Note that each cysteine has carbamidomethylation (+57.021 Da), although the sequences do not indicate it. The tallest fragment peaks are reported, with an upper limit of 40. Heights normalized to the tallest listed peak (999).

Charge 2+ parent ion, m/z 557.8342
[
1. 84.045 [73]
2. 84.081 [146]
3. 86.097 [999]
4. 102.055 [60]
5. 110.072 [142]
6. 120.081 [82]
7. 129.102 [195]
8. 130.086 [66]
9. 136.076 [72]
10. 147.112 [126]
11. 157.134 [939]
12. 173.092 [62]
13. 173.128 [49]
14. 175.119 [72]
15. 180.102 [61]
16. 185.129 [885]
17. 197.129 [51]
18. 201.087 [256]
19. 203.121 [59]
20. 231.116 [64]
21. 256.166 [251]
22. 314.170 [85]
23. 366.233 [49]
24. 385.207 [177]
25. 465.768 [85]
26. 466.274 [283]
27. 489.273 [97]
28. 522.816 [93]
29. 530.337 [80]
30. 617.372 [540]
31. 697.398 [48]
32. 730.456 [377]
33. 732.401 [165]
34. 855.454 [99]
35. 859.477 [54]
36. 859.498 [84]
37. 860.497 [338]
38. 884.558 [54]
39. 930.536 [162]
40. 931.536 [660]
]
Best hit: ALAEISNLRK 0.99
Modifications: none; Molecular formula: C48H87N15O15; Calculated monoisotopic mass: 1113.6506 Da; Error: +2.9 ppm; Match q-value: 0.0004; Observed mass: 1113.654 Da
Fragment annotation: 84.045 imm. E-H2O | 84.081 imm. K-NH3 | 86.097 imm. L/I | 102.055 imm. E | 129.102 y1-H2O | 130.086 y1-NH3 | 147.112 y1 | 157.134 a2 | 173.092 internal AE-CO | 185.129 b2 | 201.087 internal AE | 256.166 b3 | 314.170 internal LAE | 385.207 b4 | 465.768 y8^2 | 530.337 y4 | 617.372 y5 | 730.456 y6 | 859.498 y7 | 930.536 y8

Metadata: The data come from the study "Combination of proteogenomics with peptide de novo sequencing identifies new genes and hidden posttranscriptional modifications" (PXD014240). Sample origin: Sordaria macrospora. Recorded for this sample: strain: R19027 (wild type); genotype: wild type; genome: PRJNA391581; material: mycelium; time: 7 days; medium: BMM liquid medium; method: trypsin digestion, pH 8. The peptides result from digestion with trypsin.